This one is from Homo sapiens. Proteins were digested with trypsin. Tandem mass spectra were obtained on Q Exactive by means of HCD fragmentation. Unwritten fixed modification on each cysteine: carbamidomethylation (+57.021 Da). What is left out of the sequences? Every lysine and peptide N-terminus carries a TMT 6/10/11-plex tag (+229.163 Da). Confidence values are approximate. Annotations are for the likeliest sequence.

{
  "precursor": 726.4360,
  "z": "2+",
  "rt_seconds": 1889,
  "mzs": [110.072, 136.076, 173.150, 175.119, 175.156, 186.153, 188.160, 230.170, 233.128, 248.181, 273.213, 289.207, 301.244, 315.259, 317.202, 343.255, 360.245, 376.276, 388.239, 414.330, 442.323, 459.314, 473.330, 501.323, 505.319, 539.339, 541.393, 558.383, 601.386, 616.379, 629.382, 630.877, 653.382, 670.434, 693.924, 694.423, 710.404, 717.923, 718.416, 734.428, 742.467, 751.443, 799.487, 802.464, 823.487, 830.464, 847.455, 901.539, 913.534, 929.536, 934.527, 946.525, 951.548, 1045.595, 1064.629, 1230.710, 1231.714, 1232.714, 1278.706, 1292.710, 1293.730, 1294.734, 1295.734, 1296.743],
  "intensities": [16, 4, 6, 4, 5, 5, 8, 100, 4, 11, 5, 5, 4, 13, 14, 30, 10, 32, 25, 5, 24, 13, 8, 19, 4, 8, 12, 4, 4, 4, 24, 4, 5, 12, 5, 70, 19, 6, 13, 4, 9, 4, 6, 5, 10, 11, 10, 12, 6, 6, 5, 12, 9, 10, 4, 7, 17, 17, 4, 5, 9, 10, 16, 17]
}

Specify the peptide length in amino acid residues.
The peptide is 9 residues long.

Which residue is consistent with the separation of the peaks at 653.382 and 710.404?
The two peaks differ by 57.022; this matches glycine (G), residue mass 57.021.

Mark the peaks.
376.276 → y1+ +K
539.339 → y2+ +Y
653.382 → y3+ +N
710.404 → y4+ +G
823.487 → y5+ +L
951.548 → y6+ +Q
1064.629 → y7+ +I
317.202 → b1+ +S
388.239 → b2+ +A
501.323 → b3+ +I
629.382 → b4+ +Q
742.467 → b5+ +L
799.487 → b6+ +G
913.534 → b7+ +N
934.527 → y6-NH3+
289.207 → a1+
360.245 → a2+
473.330 → a3+
601.386 → a4+
717.923 → precursor-NH3++
136.076 → imm(Y)
230.170 → cleaved tag

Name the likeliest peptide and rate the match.
SAIQLGNYK (99%)
Further peaks fit a co-eluting peptide: LVVECVM(+15.99)K/2 at m/z 726.42, with b2+ 442.323, b3+ 541.393, b4+ 670.434, b5+ 830.464, b6+ 929.536